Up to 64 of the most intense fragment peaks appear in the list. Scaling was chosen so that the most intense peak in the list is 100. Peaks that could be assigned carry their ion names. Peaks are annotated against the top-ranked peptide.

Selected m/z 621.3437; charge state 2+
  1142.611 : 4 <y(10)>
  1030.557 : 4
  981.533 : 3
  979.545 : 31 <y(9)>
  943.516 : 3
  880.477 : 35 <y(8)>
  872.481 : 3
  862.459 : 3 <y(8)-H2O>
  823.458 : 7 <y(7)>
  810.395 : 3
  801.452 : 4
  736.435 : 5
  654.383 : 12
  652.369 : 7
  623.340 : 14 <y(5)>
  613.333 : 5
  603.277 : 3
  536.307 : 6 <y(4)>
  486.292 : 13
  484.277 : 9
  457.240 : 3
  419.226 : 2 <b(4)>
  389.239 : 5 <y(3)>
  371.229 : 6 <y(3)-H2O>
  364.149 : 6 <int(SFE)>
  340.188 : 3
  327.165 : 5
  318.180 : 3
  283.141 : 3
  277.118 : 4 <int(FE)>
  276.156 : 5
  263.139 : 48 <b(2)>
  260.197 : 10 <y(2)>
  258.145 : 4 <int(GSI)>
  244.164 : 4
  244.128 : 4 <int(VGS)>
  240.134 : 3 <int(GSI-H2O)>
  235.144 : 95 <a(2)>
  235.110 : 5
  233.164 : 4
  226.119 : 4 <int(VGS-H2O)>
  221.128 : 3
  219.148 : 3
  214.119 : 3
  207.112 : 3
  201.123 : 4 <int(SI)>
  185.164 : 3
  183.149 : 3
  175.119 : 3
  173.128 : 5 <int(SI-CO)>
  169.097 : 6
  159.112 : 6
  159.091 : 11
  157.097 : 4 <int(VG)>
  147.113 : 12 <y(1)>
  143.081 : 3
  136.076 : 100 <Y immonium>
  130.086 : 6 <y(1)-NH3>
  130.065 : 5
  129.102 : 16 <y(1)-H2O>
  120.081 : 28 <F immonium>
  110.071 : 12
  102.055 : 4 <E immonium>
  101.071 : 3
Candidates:
#1 VYVGSISFELK [almost certain, 99%]
Modified residues: none
Chemical formula: C59H92N12O17
Matched intensity: 73%
Bond coverage: 9 of 10
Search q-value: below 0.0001
Protein: Poly(U)-binding-splicing factor hfp (hfp, Q8T6B9)
Residues: 132-142
Species: Drosophila melanogaster
Neutral mass: 1240.673 Da

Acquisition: Origin (species): Drosophila melanogaster. Proteins were cut into peptides with trypsin. Peptides were fragmented with HCD and the spectra were recorded on Q Exactive.